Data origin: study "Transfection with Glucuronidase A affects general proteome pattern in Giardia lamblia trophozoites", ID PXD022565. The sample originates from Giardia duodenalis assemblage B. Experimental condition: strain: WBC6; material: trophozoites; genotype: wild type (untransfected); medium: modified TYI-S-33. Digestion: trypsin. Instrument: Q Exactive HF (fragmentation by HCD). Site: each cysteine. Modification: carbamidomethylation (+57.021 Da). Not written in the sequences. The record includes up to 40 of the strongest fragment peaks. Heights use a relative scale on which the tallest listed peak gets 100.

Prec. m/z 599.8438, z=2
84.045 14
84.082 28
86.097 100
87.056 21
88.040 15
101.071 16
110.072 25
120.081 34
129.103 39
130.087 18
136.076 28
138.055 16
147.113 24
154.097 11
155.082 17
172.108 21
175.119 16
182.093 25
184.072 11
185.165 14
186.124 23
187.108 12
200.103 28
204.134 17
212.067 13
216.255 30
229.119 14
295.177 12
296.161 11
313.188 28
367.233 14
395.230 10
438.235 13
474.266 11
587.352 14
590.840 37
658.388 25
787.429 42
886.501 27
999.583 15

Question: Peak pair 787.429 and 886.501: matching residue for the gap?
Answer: The spacing comes out at 99.072. That corresponds to valine (V), residue mass 99.068.

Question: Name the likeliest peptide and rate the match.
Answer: QALVEALQQAK (confidence 99%)

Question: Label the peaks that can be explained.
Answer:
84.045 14 imm. E-H2O
84.082 28 imm. K-NH3
86.097 100 imm. L/I
87.056 21 ?
88.040 15 ?
101.071 16 a1
110.072 25 ?
120.081 34 ?
129.103 39 y1-H2O
130.087 18 y1-NH3
136.076 28 ?
138.055 16 ?
147.113 24 y1
154.097 11 ?
155.082 17 ?
172.108 21 a2
175.119 16 ?
182.093 25 b2-H2O
184.072 11 ?
185.165 14 ?
186.124 23 ?
187.108 12 ?
200.103 28 b2
204.134 17 ?
212.067 13 ?
216.255 30 ?
229.119 14 VE internal
295.177 12 b3-H2O
296.161 11 b3-NH3
313.188 28 b3
367.233 14 ?
395.230 10 b4-NH3
438.235 13 ?
474.266 11 y4
587.352 14 y5
590.840 37 precursor-H2O²⁺
658.388 25 y6
787.429 42 y7
886.501 27 y8
999.583 15 y9

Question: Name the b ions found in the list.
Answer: b2 and b3.

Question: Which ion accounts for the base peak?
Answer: The signal at m/z 86.097 corresponds to imm. L/I, namely the immonium ion of leucine or isoleucine.